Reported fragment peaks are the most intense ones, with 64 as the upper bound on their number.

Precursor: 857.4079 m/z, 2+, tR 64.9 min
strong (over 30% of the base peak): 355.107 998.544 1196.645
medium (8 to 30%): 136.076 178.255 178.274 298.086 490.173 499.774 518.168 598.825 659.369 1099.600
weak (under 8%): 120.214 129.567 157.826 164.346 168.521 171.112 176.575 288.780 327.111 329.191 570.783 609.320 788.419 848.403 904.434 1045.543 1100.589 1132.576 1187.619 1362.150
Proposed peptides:
- C[Pyro-carbamidomethyl]GPGYPTPLEAMKGPR [70%]
Annotated peaks: 1196.645 -> y11, 355.107 -> b4, 998.544 -> y9, 490.173 -> a5, 499.774 -> y9^2+, 298.086 -> b3, 598.825 -> y11^2+, 136.076 -> imm. Y, 518.168 -> b5, 1099.600 -> y10, 659.369 -> y6, 848.403 -> prec-H2O^2+, 327.111 -> a4, 788.419 -> y7, 329.191 -> y3, 609.320 -> internal PTPLEA

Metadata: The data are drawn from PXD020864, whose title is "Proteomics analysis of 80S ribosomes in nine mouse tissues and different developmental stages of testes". Taxonomy: Mus musculus. Conditions of this sample: material: liver; time: adult; extract: 80S ribosome (monosome) proteins. Cleavage enzyme: trypsin. MS instrument: Orbitrap Fusion Lumos | fragmentation: HCD.